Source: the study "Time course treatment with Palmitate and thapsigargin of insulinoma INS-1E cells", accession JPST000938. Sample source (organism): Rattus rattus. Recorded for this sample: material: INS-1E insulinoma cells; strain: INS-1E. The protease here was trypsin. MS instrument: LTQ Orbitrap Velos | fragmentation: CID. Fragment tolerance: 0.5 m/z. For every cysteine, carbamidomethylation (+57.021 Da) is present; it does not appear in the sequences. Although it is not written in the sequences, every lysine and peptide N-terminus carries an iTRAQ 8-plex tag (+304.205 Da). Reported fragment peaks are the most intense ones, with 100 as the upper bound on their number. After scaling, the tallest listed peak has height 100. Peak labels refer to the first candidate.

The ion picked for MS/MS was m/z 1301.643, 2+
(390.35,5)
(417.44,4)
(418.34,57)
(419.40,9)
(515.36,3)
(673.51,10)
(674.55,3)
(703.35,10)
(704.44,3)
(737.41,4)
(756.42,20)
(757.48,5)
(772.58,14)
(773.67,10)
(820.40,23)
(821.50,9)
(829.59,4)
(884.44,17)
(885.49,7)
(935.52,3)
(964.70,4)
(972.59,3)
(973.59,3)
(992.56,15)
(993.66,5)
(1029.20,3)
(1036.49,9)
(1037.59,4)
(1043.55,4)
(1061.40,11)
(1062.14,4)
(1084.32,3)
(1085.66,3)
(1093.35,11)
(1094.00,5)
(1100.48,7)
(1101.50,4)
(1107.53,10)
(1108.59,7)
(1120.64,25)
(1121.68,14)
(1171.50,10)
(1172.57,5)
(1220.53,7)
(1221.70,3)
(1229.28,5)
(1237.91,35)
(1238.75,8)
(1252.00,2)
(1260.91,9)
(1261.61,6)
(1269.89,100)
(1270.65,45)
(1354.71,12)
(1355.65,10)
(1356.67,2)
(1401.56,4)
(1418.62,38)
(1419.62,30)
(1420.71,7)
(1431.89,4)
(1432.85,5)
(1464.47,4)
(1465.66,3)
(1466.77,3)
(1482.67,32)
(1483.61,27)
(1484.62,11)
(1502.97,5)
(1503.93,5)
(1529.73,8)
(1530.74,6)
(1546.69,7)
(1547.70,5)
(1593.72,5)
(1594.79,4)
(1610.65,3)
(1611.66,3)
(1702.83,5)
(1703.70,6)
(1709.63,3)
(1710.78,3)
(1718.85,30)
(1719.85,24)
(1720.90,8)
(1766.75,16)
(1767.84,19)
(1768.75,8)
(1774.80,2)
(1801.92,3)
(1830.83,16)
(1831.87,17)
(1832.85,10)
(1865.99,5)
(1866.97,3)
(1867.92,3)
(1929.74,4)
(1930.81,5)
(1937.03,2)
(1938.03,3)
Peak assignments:
  737.41 y6
  884.44 y7
  1100.48 y9
  1171.50 y10
  1482.67 y13
  1610.65 y14
  1830.83 y16
  1093.35 y20++
  418.34 b1
  515.36 b2
  673.51 b4
  772.58 b5
  829.59 b6
  992.56 b7
  1120.64 b8
  1431.89 b11
  1502.97 b12
  1718.85 b14
  1865.99 b15
  1593.72 y14-NH3
  390.35 a1
  964.70 a7
  419.40 b1 isotope
  674.55 b4 isotope
  885.49 y7 isotope
  993.66 b7 isotope
  1101.50 y9 isotope
  1121.68 b8 isotope
  1172.57 y10 isotope
  1483.61 y13 isotope
  1503.93 b12 isotope
  1594.79 y14-NH3 isotope
  1611.66 y14 isotope
  1719.85 b14 isotope
  1831.87 y16 isotope
  1866.97 b15 isotope
Assignment: IPSAVGYQPTLATDM[Oxidation]GTM[Oxidation]QER [0.99]
PTMs: oxidation on M15 and oxidation on M18
Chemical formula: C103[13C]7H180N29[15N]O38S2
Backbone bonds with an ion: 11 of 20
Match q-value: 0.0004
Precursor neutral mass: 2601.271 Da